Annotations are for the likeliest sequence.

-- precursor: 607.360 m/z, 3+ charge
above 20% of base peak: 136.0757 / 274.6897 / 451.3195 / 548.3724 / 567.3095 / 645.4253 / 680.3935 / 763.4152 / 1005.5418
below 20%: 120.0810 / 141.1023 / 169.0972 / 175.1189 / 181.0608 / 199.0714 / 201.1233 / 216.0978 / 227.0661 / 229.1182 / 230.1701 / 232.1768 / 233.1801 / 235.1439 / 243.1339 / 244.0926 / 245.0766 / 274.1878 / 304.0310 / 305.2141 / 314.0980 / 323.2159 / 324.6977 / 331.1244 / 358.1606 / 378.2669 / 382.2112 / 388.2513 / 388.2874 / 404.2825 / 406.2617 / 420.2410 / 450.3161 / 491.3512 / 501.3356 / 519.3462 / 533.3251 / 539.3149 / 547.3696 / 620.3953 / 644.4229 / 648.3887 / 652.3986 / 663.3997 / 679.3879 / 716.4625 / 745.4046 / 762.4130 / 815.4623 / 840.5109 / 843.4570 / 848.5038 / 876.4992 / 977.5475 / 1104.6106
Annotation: y1 (451.3195), y2 (548.3724), y2^2 (274.6897), y3 (645.4253), y3^2 (323.2159), y4 (716.4625), b1 (406.2617), b2 (519.3462), b3 (648.3887), b4 (763.4152), b5 (876.4992), b6 (1005.5418), b7 (1104.6106), b2-H2O (501.3356), b4-H2O (745.4046), a1 (378.2669), a2 (491.3512), a3 (620.3953), a5 (848.5038), a6 (977.5475), int AP-CO (141.1023), int AP (169.0972), int DI-CO (201.1233), int ED-H2O (227.0661), int DI (229.1182), int IE (243.1339), int ED (245.0766), int IED (358.1606), whole tag (305.2141)
Ranked matches:
1. [+304.2071]-TIEDIEVAPPK[+304.2071] 99%
Mods: a TMTpro tag on the N-terminus and a TMTpro tag on K11
Molecular formula: C70[13C]14H140N14[15N]4O25
Calculated monoisotopic mass: 1819.0588 Da
Matched intensity: 71%
Cleavages seen: 10 of 10
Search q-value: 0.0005
Observed mass: 1819.058 Da

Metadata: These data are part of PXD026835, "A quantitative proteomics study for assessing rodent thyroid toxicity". Sample: Rattus norvegicus. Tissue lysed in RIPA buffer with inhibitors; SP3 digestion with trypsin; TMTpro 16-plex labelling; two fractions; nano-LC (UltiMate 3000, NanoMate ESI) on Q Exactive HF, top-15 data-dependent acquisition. Recorded for this sample: strain: Wistar (RjHan:WI), male; material: liver; fraction: 2. The enzyme used for digestion was trypsin. Mass spectrometer: Q Exactive HF. Fragmentation method: HCD.